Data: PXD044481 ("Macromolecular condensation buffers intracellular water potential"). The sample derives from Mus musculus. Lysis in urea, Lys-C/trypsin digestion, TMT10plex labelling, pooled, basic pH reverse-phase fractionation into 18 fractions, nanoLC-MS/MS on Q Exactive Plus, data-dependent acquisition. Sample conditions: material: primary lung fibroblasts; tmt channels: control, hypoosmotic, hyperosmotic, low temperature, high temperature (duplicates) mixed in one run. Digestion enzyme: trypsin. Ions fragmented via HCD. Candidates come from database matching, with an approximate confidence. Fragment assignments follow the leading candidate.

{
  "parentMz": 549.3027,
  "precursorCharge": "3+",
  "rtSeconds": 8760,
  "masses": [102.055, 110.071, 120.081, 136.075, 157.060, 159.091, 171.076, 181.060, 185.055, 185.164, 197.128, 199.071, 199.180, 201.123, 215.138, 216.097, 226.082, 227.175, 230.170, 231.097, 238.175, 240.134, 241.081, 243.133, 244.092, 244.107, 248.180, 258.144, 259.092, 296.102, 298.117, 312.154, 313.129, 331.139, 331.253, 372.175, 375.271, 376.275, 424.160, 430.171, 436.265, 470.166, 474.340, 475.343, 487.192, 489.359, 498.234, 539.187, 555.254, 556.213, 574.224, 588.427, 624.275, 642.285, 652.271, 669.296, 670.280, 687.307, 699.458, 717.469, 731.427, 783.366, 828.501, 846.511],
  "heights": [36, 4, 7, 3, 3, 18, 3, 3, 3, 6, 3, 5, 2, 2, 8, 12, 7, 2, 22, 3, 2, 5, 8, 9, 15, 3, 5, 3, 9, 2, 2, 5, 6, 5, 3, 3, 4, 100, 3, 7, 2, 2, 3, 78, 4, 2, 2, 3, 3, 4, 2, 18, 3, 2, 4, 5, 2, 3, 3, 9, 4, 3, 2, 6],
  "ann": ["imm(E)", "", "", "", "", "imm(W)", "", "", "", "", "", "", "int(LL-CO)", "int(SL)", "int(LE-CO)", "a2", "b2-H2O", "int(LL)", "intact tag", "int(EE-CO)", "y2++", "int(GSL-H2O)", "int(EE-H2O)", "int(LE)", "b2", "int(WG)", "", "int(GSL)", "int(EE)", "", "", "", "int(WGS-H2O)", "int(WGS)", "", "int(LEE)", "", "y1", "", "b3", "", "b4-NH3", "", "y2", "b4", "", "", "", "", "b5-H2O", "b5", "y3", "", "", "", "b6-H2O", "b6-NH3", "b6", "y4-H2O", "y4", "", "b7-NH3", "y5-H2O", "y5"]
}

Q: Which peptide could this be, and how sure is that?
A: NEWGSLLEELVK(tmt)
Certainty: 99%

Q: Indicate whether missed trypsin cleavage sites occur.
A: Count: 0.

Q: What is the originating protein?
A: ATP-dependent 6-phosphofructokinase, liver type (Pfkl, P12382), residues 130 to 141.